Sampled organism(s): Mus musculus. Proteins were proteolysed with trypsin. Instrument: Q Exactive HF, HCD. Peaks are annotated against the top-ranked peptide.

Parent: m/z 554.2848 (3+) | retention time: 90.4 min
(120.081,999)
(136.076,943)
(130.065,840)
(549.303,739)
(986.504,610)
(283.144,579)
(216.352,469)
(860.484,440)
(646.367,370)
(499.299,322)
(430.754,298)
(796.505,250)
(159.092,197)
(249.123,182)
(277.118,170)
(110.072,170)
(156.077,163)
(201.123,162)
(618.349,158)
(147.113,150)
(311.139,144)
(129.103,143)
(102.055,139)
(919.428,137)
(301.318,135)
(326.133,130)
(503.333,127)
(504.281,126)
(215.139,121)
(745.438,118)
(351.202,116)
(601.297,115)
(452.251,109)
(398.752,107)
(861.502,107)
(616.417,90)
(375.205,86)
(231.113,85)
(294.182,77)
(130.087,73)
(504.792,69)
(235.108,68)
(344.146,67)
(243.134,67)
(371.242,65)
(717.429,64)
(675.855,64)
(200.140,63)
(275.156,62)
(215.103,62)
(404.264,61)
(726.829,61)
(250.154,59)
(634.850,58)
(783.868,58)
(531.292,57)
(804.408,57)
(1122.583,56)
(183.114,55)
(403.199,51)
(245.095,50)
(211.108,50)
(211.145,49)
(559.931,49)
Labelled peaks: E immonium (102.06); F immonium (120.08); y1-H2O (129.10); y1-NH3 (130.09); Y immonium (136.08); y1 (147.11); a2 (283.14); b2 (311.14); int EVD-H2O (326.13); int EVD (344.15); y3 (404.26); y7²⁺ (430.75); y4 (503.33); y8²⁺ (504.28); y5 (616.42); y11²⁺ (675.86); y6-H2O (745.44); y7-CH4SO (796.51); y9 (1122.58)
Proposed sequence: YFEVDFPM(+15.99)IVTRK, high, 99%
Elemental formula: C78H117N17O21S
Calculated monoisotopic mass: 1659.8331 Da
Share of listed intensity explained: 38%
Bond coverage: 8 of 12
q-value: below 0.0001
Protein match: Leucine carboxyl methyltransferase 1 (Lcmt1, A2RTH5)
Residues: 116-128
Species: Mus musculus